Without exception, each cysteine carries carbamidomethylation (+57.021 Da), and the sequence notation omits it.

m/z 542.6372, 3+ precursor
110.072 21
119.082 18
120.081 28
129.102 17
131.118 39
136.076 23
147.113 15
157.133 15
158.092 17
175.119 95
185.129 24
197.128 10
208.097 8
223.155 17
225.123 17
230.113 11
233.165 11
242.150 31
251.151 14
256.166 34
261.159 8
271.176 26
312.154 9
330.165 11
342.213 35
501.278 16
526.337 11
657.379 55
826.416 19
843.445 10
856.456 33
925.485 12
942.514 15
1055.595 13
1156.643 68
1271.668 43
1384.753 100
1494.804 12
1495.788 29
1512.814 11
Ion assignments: {"y1": 175.119, "y5": 501.278, "y6": 657.379, "y8": 843.445, "y9": 942.514, "y10": 1055.595, "y11": 1156.643, "y12": 1271.668, "y13": 1384.753, "y14": 1512.814, "b2": 242.150, "y1-NH3": 158.092, "y8-NH3": 826.416, "y9-NH3": 925.485, "y14-H2O": 1494.804, "y14-NH3": 1495.788, "b2-NH3": 225.123, "int(ASA)": 230.113, "int(LDT-H2O)": 312.154, "int(LDT)": 330.165}
Top hit: LQLDTLVADRPASAR
Certainty: 99%
Other contenders: none found
PTMs: none
Error: +0.1 ppm
Explained intensity: 59%
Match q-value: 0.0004
Precursor neutral mass: 1624.890 Da
Order not shown by the fragments: A8-D9, P11-A14

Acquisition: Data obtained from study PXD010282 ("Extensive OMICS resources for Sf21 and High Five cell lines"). Organisms in this study: Spodoptera frugiperda and Trichoplusia ni. The sample: strain: Sf21; material: cells; extract: tryptic peptides, high pH reversed-phase prefractionated; method: MaxQuant Andromeda peak list, HCD FTMS. The digesting enzyme was trypsin. Fragment peaks have been charge-reduced to 1+ wherever their charge could be determined.